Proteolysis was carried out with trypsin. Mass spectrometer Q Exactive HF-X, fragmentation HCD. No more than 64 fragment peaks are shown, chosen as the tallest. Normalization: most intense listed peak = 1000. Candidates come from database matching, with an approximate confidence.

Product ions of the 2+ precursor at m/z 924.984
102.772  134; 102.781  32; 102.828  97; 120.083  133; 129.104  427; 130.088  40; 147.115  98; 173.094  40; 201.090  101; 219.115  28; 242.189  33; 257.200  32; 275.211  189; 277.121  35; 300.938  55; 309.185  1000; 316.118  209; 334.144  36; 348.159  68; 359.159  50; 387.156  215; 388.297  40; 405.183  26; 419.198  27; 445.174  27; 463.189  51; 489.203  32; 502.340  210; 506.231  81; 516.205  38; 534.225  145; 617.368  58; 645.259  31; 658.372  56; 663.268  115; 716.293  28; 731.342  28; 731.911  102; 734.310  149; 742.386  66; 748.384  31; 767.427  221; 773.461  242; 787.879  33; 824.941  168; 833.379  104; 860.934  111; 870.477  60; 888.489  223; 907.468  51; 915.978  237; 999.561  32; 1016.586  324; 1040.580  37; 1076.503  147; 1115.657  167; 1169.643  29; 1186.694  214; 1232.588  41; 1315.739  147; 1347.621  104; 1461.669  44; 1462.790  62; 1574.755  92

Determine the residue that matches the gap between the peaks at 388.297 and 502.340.
Subtraction gives 114.043, which matches the residue mass of asparagine (N) (114.043).

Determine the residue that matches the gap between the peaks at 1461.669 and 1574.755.
They sit 113.086 apart, and that matches leucine or isoleucine (L/I) (residue mass 113.084).

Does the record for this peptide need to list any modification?
No modifications to list.

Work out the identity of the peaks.
147.12 y1+, 275.21 y2+, 388.30 y3+, 502.34 y4+, 617.37 y5+, 773.46 y7+, 888.49 y8+, 1016.59 y9+, 1115.66 y10+, 1186.69 y11+, 1315.74 y12+, 658.37 y12++, 731.91 y13++, 767.43 y14++, 824.94 y15++, 201.09 b2+, 316.12 b3+, 387.16 b4+, 534.23 b5+, 663.27 b6+, 734.31 b7+, 833.38 b8+, 1076.50 b10+, 1232.59 b12+, 1347.62 b13+, 1461.67 b14+, 731.34 b14++, 1574.76 b15+, 787.88 b15++, 129.10 y1-H2O+, 130.09 y1-NH3+, 257.20 y2-H2O+, 870.48 y8-H2O+, 999.56 y9-NH3+, 645.26 b6-H2O+, 716.29 b7-H2O+, 173.09 a2+, 359.16 a4+, 506.23 a5+, 915.98 precursor-H2O++, 219.12 int. AF, 242.19 int. LK, 277.12 int. FE, 334.14 int. DAF, 348.16 int. AFE, 419.20 int. AFEA, 463.19 int. EDAF, 120.08 imm. F

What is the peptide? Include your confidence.
AEDAFEAVKDGVDNLKK (confidence 99%)